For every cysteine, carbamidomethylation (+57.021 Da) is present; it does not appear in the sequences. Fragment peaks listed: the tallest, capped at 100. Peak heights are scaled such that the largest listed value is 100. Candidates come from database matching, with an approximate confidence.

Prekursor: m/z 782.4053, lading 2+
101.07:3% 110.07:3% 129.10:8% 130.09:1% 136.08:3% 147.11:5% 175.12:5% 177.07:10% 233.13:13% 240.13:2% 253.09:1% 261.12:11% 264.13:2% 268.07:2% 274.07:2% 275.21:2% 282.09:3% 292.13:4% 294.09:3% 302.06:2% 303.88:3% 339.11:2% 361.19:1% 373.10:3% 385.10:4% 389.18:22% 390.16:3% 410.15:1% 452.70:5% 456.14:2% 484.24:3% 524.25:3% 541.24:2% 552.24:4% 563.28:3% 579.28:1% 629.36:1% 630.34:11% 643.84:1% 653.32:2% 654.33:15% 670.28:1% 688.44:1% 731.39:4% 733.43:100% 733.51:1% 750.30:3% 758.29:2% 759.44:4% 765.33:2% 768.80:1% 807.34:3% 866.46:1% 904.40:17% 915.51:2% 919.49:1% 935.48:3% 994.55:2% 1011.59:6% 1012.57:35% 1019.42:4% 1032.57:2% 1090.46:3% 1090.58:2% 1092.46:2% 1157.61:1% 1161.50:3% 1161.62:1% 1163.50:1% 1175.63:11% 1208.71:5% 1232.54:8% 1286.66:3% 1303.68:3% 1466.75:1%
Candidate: PYQYPALTPEQ[Deamidated]KK (probable)
Modified residues: deamidation on Q11
Chemical formula: C73H110N16O22
Calculated mass: 1562.7981 Da
Mass error: -1.3 ppm
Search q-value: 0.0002
Protein match: Fructose-bisphosphate aldolase A (ALDOA, P04075)
Protein positions: 2-14
Taxon: Homo sapiens
Measured neutral mass: 1562.796 Da
Order taken from the database: A6-L7, P9-Q11
Ion assignments:
1012.57	y9
389.18	b3
233.13	a2
630.34	y5
1175.63	y10
261.12	b2
129.10	y1-H2O
147.11	y1
552.24	b4
731.39	y6
484.24	internal-PEQ[Deamidated]K
136.08	immonium Y
101.07	immonium Q
1303.68	y11
1286.66	y11-NH3
524.25	a4
994.55	y9-H2O
275.21	y2
915.51	y8
1157.61	y10-H2O
361.19	a3
130.09	y1-NH3
643.84	y11-NH3 2+
1466.75	y12

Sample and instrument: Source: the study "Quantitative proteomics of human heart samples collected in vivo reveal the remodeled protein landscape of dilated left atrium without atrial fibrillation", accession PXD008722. Taxon: Homo sapiens. Conditions of this sample: material: right atrium biopsy; clinical group: mitral valve regurgitation; fraction: 10. Digestion enzyme: trypsin. Instrument = Q Exactive; fragmentation = HCD.